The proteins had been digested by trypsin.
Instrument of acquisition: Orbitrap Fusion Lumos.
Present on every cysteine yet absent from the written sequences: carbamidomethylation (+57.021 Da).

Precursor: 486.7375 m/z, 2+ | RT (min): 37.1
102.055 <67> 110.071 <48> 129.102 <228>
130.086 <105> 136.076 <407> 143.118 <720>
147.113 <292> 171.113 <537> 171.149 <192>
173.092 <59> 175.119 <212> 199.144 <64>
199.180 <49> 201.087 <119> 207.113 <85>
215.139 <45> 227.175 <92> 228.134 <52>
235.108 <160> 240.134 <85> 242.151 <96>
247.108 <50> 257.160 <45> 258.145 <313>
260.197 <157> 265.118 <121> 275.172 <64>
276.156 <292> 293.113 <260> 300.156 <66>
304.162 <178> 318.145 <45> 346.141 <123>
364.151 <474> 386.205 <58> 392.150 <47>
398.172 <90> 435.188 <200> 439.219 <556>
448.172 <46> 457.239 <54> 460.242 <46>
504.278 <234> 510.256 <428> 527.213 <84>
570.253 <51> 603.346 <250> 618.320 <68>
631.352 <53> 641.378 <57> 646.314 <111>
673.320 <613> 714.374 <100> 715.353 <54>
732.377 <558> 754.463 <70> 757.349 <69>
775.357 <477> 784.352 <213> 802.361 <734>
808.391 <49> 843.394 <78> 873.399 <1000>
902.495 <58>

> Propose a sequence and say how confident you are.
VAEYAYEK [firm, 99%]

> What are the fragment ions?
  147.113 y(1)
  276.156 y(2)
  439.219 y(3)
  510.256 y(4)
  673.320 y(5)
  802.361 y(6)
  873.399 y(7)
  171.113 b(2)
  300.156 b(3)
  129.102 y(1)-H2O
  130.086 y(1)-NH3
  258.145 y(2)-H2O
  784.352 y(6)-H2O
  143.118 a(2)
  173.092 internal AE-CO
  201.087 internal AE
  207.113 internal YA-CO
  235.108 internal YA
  265.118 internal EY-CO
  293.113 internal EY
  346.141 internal AEY-H2O
  364.151 internal AEY
  398.172 internal YAY
  435.188 internal AEYA
  527.213 internal EYAY
  102.055 imm E
  136.076 imm Y

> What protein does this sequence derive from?
Malic enzyme (g.38905, A0A1B6G2L6, Cuerna arida), residues 595 to 602 (shared; other genes: 1).

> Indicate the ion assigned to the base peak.
The ion observed at m/z 873.399 is y(7). It represents the last 7 residues (AEYAYEK), charge 1+.

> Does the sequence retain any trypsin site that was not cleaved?
No missed sites.